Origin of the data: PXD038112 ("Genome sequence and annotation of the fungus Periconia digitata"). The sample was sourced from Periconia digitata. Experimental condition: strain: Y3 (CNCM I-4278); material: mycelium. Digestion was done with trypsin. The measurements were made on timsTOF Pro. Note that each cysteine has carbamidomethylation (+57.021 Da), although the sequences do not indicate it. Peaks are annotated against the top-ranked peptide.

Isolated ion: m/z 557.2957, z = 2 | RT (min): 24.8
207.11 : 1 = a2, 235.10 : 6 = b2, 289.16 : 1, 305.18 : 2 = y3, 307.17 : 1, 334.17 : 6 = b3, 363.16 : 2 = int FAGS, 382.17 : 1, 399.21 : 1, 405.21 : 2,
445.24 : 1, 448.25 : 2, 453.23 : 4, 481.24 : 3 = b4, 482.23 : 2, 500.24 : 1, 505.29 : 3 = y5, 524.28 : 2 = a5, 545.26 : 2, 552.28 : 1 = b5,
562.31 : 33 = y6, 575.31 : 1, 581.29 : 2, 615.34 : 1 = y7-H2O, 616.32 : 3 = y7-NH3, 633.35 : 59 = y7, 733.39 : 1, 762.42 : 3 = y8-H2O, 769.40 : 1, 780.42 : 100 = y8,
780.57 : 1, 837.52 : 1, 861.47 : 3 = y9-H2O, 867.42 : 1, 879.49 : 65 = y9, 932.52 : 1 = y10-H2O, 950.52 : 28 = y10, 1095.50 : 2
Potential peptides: {"YAVFAGSLSAK": 0.99}
Modified residues: none; Formula: C52H80N12O15; Explained intensity: 92%; Measured neutral mass: 1112.577 Da; Stretches of unproven order: S7-L8, S9-K11